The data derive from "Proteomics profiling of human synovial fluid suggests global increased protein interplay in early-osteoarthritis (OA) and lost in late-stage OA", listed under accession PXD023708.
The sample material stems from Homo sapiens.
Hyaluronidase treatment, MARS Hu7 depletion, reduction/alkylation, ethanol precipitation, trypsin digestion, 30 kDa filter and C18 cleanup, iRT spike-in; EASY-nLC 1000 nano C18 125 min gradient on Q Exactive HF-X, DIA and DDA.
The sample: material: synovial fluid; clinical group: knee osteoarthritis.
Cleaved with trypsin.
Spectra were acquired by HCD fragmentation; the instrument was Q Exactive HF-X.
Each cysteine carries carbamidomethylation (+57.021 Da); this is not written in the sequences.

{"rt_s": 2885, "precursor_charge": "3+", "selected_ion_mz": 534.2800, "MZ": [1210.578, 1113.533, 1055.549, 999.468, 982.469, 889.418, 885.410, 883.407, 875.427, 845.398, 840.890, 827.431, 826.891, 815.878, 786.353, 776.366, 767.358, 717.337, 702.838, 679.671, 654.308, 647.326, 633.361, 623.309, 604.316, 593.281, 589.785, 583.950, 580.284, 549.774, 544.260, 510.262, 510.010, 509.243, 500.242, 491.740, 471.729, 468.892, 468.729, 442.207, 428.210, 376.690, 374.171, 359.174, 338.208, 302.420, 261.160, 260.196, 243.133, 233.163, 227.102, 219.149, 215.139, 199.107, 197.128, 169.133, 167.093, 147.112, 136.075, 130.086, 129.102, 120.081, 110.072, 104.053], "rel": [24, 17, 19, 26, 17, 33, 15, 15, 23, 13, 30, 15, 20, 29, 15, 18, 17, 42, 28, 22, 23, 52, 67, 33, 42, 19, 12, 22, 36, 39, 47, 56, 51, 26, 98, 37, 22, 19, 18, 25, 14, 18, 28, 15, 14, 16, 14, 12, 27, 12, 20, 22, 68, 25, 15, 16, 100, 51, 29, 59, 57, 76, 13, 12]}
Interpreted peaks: imm(H) (110.072); imm(F) (120.081); imm(Y) (136.075); a2+ (215.139); b2+ (243.133); b3-H2O+ (338.208); y6++ (359.174); y8++ (471.729); y9++ (500.242); y4+ (509.243); y10++ (549.774); y5+ (580.284); y11++ (623.309); y6+ (717.337); y7+ (845.398); y9+ (999.468)
Likeliest peptide: ELIFVGPQHAGNYR
Probability: 99%
Other contenders: n/a
Mods: none; Molecular formula: C73H109N21O20; Error: +1.5 ppm; Intensity explained: 30%; Bonds covered: 9 of 13; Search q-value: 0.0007; Organism: Homo sapiens